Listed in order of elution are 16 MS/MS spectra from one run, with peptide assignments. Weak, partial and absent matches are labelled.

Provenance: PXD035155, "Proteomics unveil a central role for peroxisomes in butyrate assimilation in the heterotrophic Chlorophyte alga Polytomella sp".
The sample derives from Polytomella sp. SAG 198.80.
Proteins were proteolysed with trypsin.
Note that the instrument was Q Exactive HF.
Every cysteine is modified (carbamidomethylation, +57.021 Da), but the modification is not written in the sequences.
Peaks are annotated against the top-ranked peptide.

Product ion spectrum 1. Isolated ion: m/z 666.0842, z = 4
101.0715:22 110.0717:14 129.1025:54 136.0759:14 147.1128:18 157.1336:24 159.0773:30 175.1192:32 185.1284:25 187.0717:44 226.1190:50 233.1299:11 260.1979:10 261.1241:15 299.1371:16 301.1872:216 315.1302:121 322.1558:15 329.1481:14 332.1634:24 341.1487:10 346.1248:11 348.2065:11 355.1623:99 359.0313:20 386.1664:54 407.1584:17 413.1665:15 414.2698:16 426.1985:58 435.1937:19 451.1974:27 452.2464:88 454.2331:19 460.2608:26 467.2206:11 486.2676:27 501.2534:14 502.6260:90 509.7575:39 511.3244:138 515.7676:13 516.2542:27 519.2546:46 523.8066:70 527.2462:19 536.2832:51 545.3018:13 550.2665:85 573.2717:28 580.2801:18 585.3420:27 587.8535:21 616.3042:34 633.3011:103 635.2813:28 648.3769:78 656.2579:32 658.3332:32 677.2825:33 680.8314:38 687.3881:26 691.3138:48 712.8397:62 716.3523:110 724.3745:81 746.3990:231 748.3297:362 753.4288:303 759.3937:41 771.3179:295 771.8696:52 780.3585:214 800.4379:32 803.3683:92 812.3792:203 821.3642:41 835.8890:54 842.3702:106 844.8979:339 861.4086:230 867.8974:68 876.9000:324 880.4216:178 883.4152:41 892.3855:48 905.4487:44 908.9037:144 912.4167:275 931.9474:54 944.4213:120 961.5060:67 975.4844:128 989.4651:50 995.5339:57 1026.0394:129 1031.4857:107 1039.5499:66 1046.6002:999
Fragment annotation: 1046.6002: y10+; 753.4288: y14++; 912.4167: b9+; 301.1872: y3+; 511.3244: y5+; 1026.0394: y19++; 315.1302: b3+; 355.1623: int. PQE; 502.6260: y14+++; 648.3769: y6+; 523.8066: y10++; 961.5060: y18++; 426.1985: int. APQE; 386.1664: b4+; 129.1025: y1-H2O+; 536.2832: int. PTTVH; 187.0717: b2+; 759.3937: y21+++; 159.0773: a2+; 332.1634: int. PYA; 101.0715: immonium Q; 587.8535: y11++; 527.2462: int. PQEAT; 147.1128: y1+; 414.2698: y4+; 136.0759: immonium Y; 329.1481: int. QEA; 110.0717: immonium H; 346.1248: int. TED; 348.2065: int. HPL
Proposed peptide: DAQAPQEATEDPYAKPTTVHPLPGK (confidence 99%)
Bonds covered: 14 of 24
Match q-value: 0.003
Protein match: Prostaglandin E synthase 2 (PPAR00522_LOCUS386, A0A7S0Y748)
Neutral mass: 2660.308 Da

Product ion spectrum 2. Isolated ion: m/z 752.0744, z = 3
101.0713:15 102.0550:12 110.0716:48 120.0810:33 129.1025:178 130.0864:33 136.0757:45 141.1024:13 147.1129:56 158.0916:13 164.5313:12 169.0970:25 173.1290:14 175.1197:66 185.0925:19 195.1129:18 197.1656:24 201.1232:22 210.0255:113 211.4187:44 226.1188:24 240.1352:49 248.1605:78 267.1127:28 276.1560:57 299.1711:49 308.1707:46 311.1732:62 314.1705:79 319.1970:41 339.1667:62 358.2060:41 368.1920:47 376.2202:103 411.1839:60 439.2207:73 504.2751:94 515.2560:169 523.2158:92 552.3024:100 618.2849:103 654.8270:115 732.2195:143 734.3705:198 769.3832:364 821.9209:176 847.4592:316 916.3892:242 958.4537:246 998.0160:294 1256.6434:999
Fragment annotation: 1256.6434: y12+; 769.3832: b14++; 847.4592: y8+; 998.0160: y19-NH3++; 129.1025: y1-H2O+; 376.2202: y4+; 504.2751: y5+; 248.1605: y2+; 147.1129: y1+; 299.1711: int. LGQ; 110.0716: immonium H; 358.2060: y4-H2O+; 319.1970: y3+; 130.0864: y1-NH3+; 201.1232: int. SI; 101.0713: immonium Q; 173.1290: int. SI-CO; 102.0550: immonium E
Proposed peptide: KIQELGQSIGQSHMLVQGATK picked at isotope +1 (confidence 90%)
Bonds covered: 8 of 20
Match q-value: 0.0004
Protein match: MalT-like TPR region domain-containing protein (PPAR00522_LOCUS16851, A0A7S0YML5)
Neutral mass: 2253.201 Da (M+1 peak)

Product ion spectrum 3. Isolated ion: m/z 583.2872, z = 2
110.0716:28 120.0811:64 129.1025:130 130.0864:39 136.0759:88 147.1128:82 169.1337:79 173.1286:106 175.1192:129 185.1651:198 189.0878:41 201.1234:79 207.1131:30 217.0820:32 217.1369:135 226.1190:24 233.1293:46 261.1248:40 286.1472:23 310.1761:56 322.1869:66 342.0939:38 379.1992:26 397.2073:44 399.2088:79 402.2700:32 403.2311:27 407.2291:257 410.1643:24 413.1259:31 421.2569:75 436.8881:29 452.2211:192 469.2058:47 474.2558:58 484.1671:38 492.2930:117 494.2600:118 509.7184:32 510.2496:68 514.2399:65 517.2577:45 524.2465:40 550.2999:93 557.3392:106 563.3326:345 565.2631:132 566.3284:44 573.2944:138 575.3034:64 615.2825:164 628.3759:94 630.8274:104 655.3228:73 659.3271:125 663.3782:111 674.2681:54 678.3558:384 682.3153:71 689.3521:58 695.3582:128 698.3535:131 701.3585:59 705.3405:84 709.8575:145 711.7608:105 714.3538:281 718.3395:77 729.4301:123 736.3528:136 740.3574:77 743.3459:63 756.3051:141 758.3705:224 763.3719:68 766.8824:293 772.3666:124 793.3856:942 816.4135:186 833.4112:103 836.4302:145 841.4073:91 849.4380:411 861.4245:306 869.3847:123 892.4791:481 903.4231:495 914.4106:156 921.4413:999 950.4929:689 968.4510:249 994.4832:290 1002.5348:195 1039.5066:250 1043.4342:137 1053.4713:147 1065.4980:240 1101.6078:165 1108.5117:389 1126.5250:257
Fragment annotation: 921.4413: y8+; 793.3856: y7+; 903.4231: y8-H2O+; 678.3558: y6+; 563.3326: y5+; 452.2211: y8-H2O++; 217.1369: a2+; 175.1192: y1+; 492.2930: y4+; 421.2569: y3+; 322.1869: y2+; 120.0811: immonium F
Proposed peptide: IMQN[+0.9840]DAAVFR (confidence 99%)
Bonds covered: 8 of 9
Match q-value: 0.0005
Protein match: Succinate dehydrogenase [ubiquinone] flavoprotein subunit, mitochondrial (PPAR00522_LOCUS1263, A0A7S0UQ10)
Neutral mass: 1164.560 Da

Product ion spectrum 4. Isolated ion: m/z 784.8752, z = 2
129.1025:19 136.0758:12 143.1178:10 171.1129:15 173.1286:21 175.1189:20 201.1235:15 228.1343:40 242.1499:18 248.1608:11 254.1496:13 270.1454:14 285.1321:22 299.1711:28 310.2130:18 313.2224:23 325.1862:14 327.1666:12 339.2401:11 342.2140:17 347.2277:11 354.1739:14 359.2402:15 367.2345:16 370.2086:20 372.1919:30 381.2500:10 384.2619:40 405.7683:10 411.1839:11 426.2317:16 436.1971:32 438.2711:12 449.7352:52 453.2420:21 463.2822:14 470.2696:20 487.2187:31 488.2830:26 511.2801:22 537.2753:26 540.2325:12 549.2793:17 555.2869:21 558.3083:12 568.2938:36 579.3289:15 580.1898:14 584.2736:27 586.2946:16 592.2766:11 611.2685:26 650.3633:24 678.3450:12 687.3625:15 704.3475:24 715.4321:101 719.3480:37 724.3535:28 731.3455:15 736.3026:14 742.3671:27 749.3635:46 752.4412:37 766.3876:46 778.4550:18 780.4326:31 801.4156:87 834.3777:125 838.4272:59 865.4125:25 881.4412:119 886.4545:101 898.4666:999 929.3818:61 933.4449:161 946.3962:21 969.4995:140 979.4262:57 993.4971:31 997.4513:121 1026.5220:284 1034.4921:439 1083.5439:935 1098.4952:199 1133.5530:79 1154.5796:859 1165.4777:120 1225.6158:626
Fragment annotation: 1034.4921: y10-CH4SO+; 1098.4952: y10+; 933.4449: y9-CH4SO+; 834.3777: y8-CH4SO+; 997.4513: y9+; 1133.5530: b11+; 979.4262: y9-H2O+; 719.3480: y7-CH4SO+; 436.1971: y4+; 372.1919: b4+; 453.2420: b5-H2O+; 173.1286: a2+; 175.1189: y1+; 549.2793: y5+; 201.1235: b2+; 354.1739: b4-H2O+
Proposed peptide: SLGNVTVDM[+31.9898]AIGGM[+15.9949]R (confidence 40%)
Neutral mass: 1567.736 Da

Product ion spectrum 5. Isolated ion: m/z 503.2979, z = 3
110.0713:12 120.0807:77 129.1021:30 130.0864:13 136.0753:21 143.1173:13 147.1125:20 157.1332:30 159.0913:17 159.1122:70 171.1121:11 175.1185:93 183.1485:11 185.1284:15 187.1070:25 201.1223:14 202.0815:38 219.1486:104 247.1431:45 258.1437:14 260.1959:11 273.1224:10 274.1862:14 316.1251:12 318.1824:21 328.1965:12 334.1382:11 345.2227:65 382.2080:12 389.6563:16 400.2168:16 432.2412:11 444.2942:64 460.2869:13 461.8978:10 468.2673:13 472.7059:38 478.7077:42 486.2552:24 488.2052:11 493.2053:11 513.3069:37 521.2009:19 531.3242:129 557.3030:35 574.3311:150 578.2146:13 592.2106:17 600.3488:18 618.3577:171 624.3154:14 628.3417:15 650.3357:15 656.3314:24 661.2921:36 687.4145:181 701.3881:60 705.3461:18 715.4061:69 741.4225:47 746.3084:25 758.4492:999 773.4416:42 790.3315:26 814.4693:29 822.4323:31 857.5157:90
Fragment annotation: none
Proposed peptide: not identified
Neutral mass: 1506.872 Da

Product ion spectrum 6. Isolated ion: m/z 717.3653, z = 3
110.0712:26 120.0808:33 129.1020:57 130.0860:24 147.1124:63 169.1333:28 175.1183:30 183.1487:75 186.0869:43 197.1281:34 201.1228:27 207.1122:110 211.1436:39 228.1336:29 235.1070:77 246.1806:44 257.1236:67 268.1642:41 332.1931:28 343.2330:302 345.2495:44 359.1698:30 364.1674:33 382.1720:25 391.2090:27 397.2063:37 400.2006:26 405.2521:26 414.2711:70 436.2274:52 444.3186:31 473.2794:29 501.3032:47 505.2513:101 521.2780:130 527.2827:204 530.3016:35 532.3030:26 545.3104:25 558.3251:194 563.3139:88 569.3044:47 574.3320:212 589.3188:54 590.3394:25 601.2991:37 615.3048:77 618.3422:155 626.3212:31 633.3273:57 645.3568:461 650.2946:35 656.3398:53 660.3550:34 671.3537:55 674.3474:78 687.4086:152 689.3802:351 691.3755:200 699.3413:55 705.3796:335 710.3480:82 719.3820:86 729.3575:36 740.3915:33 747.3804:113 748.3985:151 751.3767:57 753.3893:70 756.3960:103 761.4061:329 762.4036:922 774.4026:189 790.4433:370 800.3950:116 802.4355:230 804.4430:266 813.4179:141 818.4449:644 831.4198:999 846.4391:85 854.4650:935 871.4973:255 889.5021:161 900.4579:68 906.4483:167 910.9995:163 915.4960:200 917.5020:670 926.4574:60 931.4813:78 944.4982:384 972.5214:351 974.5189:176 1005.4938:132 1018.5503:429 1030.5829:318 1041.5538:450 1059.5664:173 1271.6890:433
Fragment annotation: 854.4650: y8-NH3+; 1041.5538: y10-H2O+; 871.4973: y8+; 1059.5664: y10+; 800.3950: b8-H2O+; 207.1122: a2+; 615.3048: b6-H2O+; 235.1070: b2+; 147.1124: y1+; 633.3273: b6+; 129.1020: y1-H2O+; 345.2495: y3+; 246.1806: y2+; 729.3575: b7-H2O+; 120.0808: immonium F; 444.3186: y4+; 130.0860: y1-NH3+
Proposed peptide: SFLDGLNASGGASTGNQQVVVK picked at isotope +1 (confidence 90%)
Bonds covered: 8 of 21
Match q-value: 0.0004
Protein match: K Homology domain-containing protein (PPAR00522_LOCUS8358, A0A7S0UXS2)
Neutral mass: 2149.074 Da (M+1 peak)

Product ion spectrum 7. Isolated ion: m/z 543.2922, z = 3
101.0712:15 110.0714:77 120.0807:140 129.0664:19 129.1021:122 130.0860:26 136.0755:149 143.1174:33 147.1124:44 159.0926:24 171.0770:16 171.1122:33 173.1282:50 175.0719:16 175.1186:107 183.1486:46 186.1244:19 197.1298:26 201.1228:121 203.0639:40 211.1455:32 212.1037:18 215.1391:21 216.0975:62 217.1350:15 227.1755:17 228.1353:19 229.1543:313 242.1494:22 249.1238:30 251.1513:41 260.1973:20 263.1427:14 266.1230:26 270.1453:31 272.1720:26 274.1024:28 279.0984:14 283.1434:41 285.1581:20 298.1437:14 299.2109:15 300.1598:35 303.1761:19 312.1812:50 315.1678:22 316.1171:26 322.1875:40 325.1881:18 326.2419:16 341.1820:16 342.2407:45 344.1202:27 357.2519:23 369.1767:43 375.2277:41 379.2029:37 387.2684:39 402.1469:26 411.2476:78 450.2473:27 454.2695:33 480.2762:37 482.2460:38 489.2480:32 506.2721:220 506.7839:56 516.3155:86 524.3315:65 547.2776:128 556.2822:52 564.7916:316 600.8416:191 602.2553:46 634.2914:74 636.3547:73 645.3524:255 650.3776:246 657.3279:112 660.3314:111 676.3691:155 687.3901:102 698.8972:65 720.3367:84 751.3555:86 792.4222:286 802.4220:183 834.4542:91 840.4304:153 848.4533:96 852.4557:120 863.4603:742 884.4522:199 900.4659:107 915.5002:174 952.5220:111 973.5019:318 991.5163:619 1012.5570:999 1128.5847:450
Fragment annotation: 863.4603: y7+; 991.5163: y8+; 1128.5847: y9+; 973.5019: y8-H2O+; 564.7916: y9++; 792.4222: y6+; 645.3524: y5+; 120.0807: immonium F; 547.2776: b10-H2O++; 175.1186: y1+; 516.3155: y4+; 110.0714: immonium H; 636.3547: b6+; 216.0975: b2+; 556.2822: b10++; 369.1767: b4-NH3+; 322.1875: int. AIH; 387.2684: y3+; 450.2473: int. AIHQ; 315.1678: b3+; 101.0712: immonium Q; 298.1437: b3-NH3+
Proposed peptide: TNVAIHQAFEELVR picked at isotope +1 (confidence 99%)
Bonds covered: 10 of 13
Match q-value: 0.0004
Protein match: Ras-related protein Rab-18 (PPAR00522_LOCUS18782, A0A7S0VLT9)
Neutral mass: 1626.855 Da (M+1 peak)

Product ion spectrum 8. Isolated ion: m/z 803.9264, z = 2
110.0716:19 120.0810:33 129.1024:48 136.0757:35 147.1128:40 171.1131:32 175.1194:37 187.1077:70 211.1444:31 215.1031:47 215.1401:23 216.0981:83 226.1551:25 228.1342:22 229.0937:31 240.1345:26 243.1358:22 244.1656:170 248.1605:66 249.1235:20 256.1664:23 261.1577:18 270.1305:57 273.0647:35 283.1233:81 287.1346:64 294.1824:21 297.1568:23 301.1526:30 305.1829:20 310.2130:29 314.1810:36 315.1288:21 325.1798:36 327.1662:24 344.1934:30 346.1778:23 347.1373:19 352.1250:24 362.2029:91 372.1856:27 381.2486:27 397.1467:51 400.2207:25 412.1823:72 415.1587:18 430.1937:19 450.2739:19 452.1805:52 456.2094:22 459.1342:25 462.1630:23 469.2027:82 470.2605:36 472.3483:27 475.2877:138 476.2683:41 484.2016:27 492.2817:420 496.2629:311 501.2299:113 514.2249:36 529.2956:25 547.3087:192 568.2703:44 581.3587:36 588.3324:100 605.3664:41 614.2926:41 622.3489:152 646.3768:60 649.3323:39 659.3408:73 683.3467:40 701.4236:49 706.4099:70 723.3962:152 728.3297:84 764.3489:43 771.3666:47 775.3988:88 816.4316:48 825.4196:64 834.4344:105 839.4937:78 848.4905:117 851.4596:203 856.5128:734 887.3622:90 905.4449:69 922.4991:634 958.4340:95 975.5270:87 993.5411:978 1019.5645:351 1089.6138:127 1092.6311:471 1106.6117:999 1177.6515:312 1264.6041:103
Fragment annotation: 1092.6311: y10+; 492.2817: y4+; 706.4099: y6+; 248.1605: y2+; 397.1467: b4-H2O+; 129.1024: y1-H2O+; 605.3664: y5+; 147.1128: y1+; 514.2249: b5+; 120.0810: immonium F; 415.1587: b4+
Proposed peptide: EGNNVVSTVTLPFTK picked at isotope +1 (confidence 50%)
Neutral mass: 1605.838 Da (M+1 peak)

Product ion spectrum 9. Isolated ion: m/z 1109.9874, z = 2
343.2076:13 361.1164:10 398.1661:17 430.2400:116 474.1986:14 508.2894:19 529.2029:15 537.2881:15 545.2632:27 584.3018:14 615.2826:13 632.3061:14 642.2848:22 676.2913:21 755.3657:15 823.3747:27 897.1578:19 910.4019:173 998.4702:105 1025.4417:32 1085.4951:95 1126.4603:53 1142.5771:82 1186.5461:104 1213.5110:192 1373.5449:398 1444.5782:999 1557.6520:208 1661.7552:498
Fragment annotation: 1444.5782: y13+; 1373.5449: y12+; 1557.6520: y14+; 1213.5110: y11+; 910.4019: y8+; 430.2400: y4+; 1025.4417: y9+; 823.3747: y7+; 545.2632: y5+; 642.2848: b7-H2O+; 755.3657: b8-H2O+; 343.2076: y3+; 361.1164: int. GGDM
Proposed peptide: LSVGGDMIACSTDSFMDSPAR picked at isotope +2 (confidence 99%)
Bonds covered: 10 of 20
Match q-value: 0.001
Protein match: Eukaryotic translation initiation factor 3 subunit I (PPAR00522_LOCUS12993, A0A7S0V0Y0)
Neutral mass: 2217.960 Da (M+2 peak)

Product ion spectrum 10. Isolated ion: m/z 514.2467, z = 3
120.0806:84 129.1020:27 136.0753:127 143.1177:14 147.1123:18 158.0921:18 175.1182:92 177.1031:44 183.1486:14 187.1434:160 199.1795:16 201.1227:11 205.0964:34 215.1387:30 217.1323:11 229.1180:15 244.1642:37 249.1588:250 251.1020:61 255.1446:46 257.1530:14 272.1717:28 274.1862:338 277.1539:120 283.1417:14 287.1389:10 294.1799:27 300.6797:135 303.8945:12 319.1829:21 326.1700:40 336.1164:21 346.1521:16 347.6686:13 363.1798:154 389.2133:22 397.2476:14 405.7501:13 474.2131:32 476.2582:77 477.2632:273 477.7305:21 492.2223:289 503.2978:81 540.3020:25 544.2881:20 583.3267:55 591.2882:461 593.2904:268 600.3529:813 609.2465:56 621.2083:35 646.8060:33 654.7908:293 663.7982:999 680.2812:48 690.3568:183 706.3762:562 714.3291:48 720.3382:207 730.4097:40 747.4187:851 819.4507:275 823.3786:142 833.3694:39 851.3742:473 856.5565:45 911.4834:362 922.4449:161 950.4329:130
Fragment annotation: 663.7982: y11++; 851.3742: b7+; 591.2882: y5+; 654.7908: y11-H2O++; 492.2223: y4+; 720.3382: y12++; 690.3568: y6+; 922.4449: a8+; 187.1434: a2+; 363.1798: y3+; 823.3786: y7-H2O+; 950.4329: b8+; 175.1182: y1+; 326.1700: b3-H2O+; 833.3694: b7-H2O+; 474.2131: y4-H2O+; 215.1387: b2+; 477.7305: y8++; 158.0921: y1-NH3+; 346.1521: y3-NH3+; 287.1389: y5-H2O++
Proposed peptide: TLENELEVVEGMR and a sodium ion in place of a proton (+21.982 Da), position not fixed by the fragments (confidence 90%)
Protein match: Uncharacterized protein (PPAR00522_LOCUS16354, A0A7S0V829)
Neutral mass: 1539.718 Da

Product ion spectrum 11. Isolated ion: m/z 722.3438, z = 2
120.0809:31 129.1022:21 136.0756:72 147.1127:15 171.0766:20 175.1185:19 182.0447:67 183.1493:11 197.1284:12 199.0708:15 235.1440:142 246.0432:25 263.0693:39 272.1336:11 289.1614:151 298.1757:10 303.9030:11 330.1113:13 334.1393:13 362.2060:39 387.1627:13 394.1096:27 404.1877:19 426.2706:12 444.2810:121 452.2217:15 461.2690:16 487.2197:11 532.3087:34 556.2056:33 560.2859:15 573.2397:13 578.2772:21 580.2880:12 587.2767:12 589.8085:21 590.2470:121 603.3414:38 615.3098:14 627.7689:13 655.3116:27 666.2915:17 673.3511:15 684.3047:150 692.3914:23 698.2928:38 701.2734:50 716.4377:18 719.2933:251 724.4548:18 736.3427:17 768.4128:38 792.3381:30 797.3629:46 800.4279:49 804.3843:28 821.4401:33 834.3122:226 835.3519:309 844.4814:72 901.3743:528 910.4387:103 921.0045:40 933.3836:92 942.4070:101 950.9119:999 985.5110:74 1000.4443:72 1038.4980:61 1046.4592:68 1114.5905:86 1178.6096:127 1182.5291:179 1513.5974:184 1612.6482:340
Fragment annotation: 289.1614: y2+; 910.4387: y7+; 136.0756: immonium Y; 1038.4980: y8+; 797.3629: y6+; 698.2928: y5+; 120.0809: immonium F; 175.1185: y1+; 452.2217: y3+; 387.1627: b4-H2O+; 334.1393: b3+; 272.1336: y2-NH3+
Proposed peptide: ADFAQLVMDYNR picked at isotope +1 (confidence 90%)
Bonds covered: 8 of 11
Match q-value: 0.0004
Protein match: glucose-1-phosphate adenylyltransferase (PPAR00522_LOCUS6179, A0A6U0V060)
Neutral mass: 1442.673 Da (M+1 peak)

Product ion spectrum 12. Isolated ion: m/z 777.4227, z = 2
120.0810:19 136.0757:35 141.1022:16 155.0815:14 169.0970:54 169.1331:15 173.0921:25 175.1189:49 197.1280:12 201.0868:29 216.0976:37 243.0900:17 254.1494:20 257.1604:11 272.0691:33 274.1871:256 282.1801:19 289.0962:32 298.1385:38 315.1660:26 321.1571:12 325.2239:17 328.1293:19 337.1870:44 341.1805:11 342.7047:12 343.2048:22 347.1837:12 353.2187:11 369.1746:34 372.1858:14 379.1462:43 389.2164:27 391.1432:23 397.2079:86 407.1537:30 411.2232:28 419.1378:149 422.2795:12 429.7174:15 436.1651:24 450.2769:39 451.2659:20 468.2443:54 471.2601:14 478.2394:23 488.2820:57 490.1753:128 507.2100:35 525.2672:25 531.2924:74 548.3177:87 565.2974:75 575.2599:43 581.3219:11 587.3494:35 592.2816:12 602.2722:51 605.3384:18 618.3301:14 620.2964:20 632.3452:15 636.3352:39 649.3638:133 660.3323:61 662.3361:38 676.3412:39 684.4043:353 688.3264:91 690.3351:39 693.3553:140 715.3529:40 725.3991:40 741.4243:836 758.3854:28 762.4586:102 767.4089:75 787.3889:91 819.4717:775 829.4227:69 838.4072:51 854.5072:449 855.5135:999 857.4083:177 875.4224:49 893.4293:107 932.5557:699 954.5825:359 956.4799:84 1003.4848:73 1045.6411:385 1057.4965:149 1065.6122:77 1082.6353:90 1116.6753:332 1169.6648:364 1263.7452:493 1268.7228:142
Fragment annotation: 819.4717: y7+; 932.5557: y8+; 1263.7452: y11+; 1045.6411: y9+; 1116.6753: y10+; 419.1378: b3-NH3+; 649.3638: y5+; 490.1753: b4-NH3+; 548.3177: y4+; 767.4089: parent-H2O++; 531.2924: y4-NH3+; 602.2722: b5-H2O+; 175.1189: y1+; 379.1462: int. CFA; 715.3529: b6-H2O+; 136.0757: immonium Y; 272.0691: b2-NH3+; 289.0962: b2+; 436.1651: b3+; 451.2659: y3+; 120.0810: immonium F; 632.3452: y5-NH3+; 321.1571: y2-NH3+
Proposed peptide: QCFALLGITPLYR picked at isotope +2 (confidence 99%)
Bonds covered: 9 of 12
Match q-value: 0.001
Protein match: arginine--tRNA ligase (PPAR00522_LOCUS6574, A0A6U0UU46)
Neutral mass: 1552.831 Da (M+2 peak)

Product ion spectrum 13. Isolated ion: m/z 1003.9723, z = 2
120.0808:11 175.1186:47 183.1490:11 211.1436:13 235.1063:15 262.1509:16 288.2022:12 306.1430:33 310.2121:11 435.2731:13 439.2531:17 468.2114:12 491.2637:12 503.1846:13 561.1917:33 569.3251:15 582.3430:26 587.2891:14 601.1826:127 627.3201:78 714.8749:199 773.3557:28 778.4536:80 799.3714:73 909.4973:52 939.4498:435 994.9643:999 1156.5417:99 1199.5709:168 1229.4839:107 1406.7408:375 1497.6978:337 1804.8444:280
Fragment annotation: 994.9643: parent-H2O++; 939.4498: y16++; 1406.7408: y12+; 601.1826: b5+; 1229.4839: b11+; 778.4536: y6+; 909.4973: y7+; 175.1186: y1+; 582.3430: y4+; 435.2731: y3+; 288.2022: y2+; 491.2637: int. PVFF; 120.0808: immonium F
Proposed peptide: EGNYDLVGNNMPVFFIR with a sodium ion in place of a proton (+21.982 Da); the site is not settled (confidence 90%)
Protein match: catalase (PPAR00522_LOCUS17514, A0A7S0VC05)
Neutral mass: 2005.930 Da

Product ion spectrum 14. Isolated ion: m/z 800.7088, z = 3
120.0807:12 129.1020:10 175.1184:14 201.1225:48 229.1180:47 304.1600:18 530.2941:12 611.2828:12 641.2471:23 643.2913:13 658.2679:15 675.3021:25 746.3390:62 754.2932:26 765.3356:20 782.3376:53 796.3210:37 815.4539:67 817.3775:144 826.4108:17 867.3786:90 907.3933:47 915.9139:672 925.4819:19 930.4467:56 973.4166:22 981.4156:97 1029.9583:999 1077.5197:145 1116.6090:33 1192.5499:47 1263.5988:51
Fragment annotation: 1029.9583: y18++; 915.9139: y16++; 1077.5197: y9+; 817.3775: y7+; 867.3786: y15++; 746.3390: y6+; 930.4467: y8+; 782.3376: y13++; 1263.5988: y11+; 201.1225: a2+; 1192.5499: y10+; 907.3933: y16-NH3++; 229.1180: b2+; 675.3021: y5+; 304.1600: y2+; 658.2679: y5-NH3+; 175.1184: y1+; 120.0807: immonium F
Proposed peptide: DLLPMPGIYDADFIAANQEER + a sodium ion in place of a proton (+21.982 Da) (site open) (confidence 90%)
Protein match: inositol-3-phosphate synthase (PPAR00522_LOCUS19933, A0A7S0VHK9)
Neutral mass: 2399.105 Da

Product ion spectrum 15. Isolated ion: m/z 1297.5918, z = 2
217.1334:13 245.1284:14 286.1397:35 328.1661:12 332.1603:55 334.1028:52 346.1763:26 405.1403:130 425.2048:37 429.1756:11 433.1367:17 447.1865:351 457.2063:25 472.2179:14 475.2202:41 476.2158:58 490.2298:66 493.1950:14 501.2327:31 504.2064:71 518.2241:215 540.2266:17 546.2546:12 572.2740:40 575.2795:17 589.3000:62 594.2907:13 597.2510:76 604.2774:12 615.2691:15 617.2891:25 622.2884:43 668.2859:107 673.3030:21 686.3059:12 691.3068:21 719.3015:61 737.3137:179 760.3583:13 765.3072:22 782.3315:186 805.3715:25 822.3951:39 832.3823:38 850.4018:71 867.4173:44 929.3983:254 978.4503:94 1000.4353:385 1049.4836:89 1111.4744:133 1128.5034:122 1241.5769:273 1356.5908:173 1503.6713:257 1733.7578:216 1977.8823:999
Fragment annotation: 1977.8823: y17+; 1000.4353: y9+; 447.1865: b3+; 1241.5769: y11+; 1503.6713: y13+; 929.3983: y8+; 1733.7578: y15+; 518.2241: b4+; 782.3315: y7+; 737.3137: int. PFTEFD; 1356.5908: y12+; 1111.4744: y10-NH3+; 405.1403: int. W[+31.9898]DA; 1128.5034: y10+; 668.2859: y6+; 597.2510: y5+; 504.2064: int. W[+31.9898]DAV; 490.2298: a4+; 589.3000: a5+; 332.1603: b2+; 334.1028: int. W[+31.9898]D; 622.2884: int. PFTEF; 475.2202: int. PFTE; 425.2048: y3+; 286.1397: int. DAV; 346.1763: int. PFT; 617.2891: b5+; 765.3072: y7-NH3+; 540.2266: y4+; 245.1284: int. PF; 493.1950: int. TEFD; 217.1334: int. PF-CO; 328.1661: int. PFT-H2O; 429.1756: b3-H2O+
Proposed peptide: LW[+31.9898]DAVPFTEFDLQAFNAGDYDK (confidence 90%)
Bonds covered: 16 of 21
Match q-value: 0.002
Protein match: Alpha-1,4 glucan phosphorylase (PPAR00522_LOCUS10682, A0A7S0V133)
Neutral mass: 2593.169 Da

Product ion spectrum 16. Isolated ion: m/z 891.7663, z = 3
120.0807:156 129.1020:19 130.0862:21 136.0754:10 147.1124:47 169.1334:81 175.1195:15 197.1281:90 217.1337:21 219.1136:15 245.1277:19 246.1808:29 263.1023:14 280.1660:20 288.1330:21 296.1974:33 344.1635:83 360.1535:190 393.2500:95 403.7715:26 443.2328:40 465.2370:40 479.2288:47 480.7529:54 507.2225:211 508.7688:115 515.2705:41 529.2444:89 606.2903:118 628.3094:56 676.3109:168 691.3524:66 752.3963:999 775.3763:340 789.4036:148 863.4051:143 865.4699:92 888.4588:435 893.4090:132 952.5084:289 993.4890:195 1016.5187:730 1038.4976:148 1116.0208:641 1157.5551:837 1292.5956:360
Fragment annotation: none
Proposed peptide: no peptide assigned
Neutral mass: 2672.277 Da